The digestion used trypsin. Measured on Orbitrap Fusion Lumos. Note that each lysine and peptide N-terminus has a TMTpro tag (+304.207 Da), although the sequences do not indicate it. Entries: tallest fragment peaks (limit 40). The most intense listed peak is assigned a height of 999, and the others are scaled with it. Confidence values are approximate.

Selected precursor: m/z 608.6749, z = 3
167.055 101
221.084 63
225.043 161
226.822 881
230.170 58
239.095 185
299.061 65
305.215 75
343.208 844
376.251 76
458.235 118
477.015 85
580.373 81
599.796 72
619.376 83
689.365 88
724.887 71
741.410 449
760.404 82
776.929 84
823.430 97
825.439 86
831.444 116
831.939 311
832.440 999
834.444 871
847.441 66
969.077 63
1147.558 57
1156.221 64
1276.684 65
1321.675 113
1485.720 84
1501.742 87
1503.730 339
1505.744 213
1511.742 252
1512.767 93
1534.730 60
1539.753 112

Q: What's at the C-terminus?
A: Arginine [R].

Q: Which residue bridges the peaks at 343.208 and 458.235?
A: With a residue mass of 115.027, aspartate (D) matches the gap of 115.027.

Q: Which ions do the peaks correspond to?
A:
ion	m/z
y3	343.208
b9 2+	741.410
y4	458.235
y10 2+	689.365
b11 2+	825.439
b10 2+	776.929
b4	619.376
b1	376.251
intact tag	305.215
y11 2+	724.887
y9	1276.684

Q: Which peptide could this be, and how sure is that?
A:
1) AATAGEKEDAPR, 0.99